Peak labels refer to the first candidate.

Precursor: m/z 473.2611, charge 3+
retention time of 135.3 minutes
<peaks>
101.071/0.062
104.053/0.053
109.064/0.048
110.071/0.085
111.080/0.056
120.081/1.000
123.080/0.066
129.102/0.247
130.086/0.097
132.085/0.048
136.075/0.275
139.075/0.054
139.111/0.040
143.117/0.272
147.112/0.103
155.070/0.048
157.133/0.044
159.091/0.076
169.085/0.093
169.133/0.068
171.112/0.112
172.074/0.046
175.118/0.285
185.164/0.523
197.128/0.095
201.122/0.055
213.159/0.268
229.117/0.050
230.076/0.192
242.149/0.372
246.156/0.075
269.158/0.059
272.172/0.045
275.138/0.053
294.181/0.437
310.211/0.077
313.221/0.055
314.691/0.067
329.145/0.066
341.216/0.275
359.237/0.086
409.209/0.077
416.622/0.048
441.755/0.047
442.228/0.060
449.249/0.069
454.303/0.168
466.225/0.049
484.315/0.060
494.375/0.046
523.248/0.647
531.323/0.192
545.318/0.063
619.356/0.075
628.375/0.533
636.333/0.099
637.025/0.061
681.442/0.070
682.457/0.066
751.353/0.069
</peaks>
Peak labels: y1 +K 147.112, y2 +F 294.181, y3 +D 409.209, y4 +G 466.225, y5 +G 523.248, y6 +L 636.333, y7 +D 751.353, b3 +GAL 242.149, b4 +V 341.216, b5 +I 454.303, y1-H2O 129.102, y1-NH3 130.086, a2 101.071, a4 313.221, LG-CO internal 143.117, LG internal 171.112, LV-CO internal 185.164, DL-CO internal 201.122, LV internal 213.159, DL internal 229.117, ND internal 230.076, VND internal 329.145, IVND internal 442.228, immonium F 120.081
Best hit: GALVIVNDLGGDFK (0.99)
Theoretical neutral mass: 1416.7613 Da
From protein: Peroxisomal multifunctional enzyme type 2 (Hsd17b4, P51660)
Position in protein: 33-46
Protein's organism: Mus musculus
Neutral mass: 1416.761 Da
Order not fixed by the main ion series: G1-L3, V6-N7

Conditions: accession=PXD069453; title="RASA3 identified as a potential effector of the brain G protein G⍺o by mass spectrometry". Sample: Mus musculus. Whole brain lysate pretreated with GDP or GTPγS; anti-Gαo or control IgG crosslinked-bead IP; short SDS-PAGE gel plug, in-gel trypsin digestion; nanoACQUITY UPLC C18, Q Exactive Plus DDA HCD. The sample: material: whole brain lysate immunoprecipitate; treatment: control IgG IP; extract: gel plug in-gel tryptic digest. The digest was prepared with trypsin. These are HCD spectra acquired on Q Exactive Plus.